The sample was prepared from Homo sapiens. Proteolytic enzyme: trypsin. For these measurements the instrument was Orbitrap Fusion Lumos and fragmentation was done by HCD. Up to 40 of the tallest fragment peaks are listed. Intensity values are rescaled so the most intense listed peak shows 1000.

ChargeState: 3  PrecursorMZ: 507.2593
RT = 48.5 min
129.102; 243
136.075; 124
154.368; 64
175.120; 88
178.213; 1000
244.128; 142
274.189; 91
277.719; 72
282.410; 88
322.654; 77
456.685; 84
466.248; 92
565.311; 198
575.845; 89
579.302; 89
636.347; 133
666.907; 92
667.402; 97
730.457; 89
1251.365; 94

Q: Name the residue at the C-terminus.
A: Arginine, R.

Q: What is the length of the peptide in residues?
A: Peptide length = 11 residues.

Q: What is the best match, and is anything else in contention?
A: KDPK[+114.0429]DWAVQYR [98%]

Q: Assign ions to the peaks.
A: y1 175.120, y3 466.248, y4 565.311, y5 636.347, b2 244.128, imm Y 136.075